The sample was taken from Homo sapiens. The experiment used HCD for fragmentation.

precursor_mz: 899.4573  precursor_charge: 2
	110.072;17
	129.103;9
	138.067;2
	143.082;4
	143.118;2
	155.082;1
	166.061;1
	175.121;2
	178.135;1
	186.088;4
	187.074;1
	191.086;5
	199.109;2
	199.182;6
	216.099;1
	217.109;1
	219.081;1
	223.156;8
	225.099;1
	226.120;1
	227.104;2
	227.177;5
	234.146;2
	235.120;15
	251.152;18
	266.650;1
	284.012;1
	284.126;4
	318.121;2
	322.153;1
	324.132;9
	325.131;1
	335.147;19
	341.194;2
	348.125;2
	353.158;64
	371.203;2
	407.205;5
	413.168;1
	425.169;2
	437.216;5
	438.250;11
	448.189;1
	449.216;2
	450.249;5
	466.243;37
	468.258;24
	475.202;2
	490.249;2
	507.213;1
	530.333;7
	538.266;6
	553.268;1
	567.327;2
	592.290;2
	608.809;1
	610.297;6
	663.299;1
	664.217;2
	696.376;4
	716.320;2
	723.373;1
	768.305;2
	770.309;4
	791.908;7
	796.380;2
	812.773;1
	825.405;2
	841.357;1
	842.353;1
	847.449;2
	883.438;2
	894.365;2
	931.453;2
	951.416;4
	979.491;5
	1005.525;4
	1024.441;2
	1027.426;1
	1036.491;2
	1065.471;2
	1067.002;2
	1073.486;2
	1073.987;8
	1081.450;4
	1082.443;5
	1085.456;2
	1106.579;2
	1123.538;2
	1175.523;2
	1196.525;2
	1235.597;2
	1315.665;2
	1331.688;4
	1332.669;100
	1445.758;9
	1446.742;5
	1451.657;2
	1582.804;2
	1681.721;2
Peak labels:
* 175.121 = y1 +R
* 530.333 = y4 +Q[+0.9840]LL
* 847.449 = y7 +TTD
* 1005.525 = y9 +GT
* 1106.579 = y10 +T
* 1235.597 = y11 +E
* 1332.669 = y12 +P
* 1445.758 = y13 +L
* 723.373 = y13(2+)
* 1582.804 = y14 +H
* 791.908 = y14(2+)
* 216.099 = b2 +SQ
* 353.158 = b3 +H
* 466.243 = b4 +L
* 335.147 = b3-18
* 449.216 = b4-17
* 438.250 = a4
* 199.109 = int(PE-28)
* 199.182 = int(LL-28)
* 223.156 = int(HL-28)
* 227.104 = int(PE)
* 227.177 = int(LL)
* 251.152 = int(HL)
* 110.072 = immonium H
ID: SQHLPETGTTTDQ[+0.9840]LLR (0.99)
Mods: deamidation on Q13; Molecular formula: C75H124N22O29; Bonds covered: 9 of 15; From protein: KN motif and ankyrin repeat domain-containing protein 4 (KANK4, Q5T7N3); Position in protein: 759-774; Species: Homo sapiens; Precursor neutral mass: 1796.900 Da; Order not fixed by the main ion series: S1-Q2, G8-T9, T10-D12, Q13-L15